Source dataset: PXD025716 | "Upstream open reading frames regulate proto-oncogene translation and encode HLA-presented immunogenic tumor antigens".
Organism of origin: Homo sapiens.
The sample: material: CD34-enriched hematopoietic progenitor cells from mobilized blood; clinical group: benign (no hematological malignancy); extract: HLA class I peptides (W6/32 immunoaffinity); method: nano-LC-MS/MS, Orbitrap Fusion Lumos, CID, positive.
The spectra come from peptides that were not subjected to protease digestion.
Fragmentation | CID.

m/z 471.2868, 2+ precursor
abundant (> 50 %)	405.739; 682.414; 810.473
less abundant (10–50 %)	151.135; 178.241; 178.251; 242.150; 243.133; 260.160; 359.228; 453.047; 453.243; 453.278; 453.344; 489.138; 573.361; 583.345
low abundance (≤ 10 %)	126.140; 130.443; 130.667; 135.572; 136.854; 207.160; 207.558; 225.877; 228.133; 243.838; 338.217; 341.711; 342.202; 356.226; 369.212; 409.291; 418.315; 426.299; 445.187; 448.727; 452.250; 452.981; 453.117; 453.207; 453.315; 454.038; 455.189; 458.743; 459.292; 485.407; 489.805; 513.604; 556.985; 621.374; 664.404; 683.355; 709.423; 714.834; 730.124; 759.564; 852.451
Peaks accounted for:
y2: 260.160
y3: 359.228
y5: 573.361
b4: 369.212
b6: 583.345
b7: 682.414
b8: 810.473
y2-NH3: 243.133
y3-NH3: 342.202
b5-H2O: 452.250
b7-H2O: 664.404
a3: 242.150
internal VQ: 228.133
Possible identities:
- APTVTLVQL (95%)
Modifications: none; Molecular formula: C43H76N10O13; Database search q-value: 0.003; Protein match: Cyclic AMP-responsive element-binding protein 1 (CREB1, P16220); Protein's organism: Homo sapiens; Order taken from the database: A1-V4, T5-L6